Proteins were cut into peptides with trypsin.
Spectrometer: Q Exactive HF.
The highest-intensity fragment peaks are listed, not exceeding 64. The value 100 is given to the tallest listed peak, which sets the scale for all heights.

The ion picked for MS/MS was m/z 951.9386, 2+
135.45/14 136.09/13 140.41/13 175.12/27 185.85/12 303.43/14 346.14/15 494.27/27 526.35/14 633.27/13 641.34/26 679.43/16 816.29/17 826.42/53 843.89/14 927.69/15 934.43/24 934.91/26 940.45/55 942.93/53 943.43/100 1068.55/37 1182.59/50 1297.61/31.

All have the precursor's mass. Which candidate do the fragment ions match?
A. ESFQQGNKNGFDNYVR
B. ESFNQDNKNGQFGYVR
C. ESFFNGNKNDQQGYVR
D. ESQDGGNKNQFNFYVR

B, sequence ESFNQDNKNGQFGYVR. The b and y ions that match come to 2 for A, 9 for B, 3 for C and 2 for D.

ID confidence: high, 99%
Ions assigned: y(1) at 175.12; b(3)-H2O at 346.14; y(4) at 494.27; y(5) at 641.34; y(7) at 826.42; y(14)^2 at 843.89; y(8) at 940.45; p-H2O^2 at 942.93; p-NH3^2 at 943.43; y(9) at 1068.55; y(10) at 1182.59; y(11) at 1297.61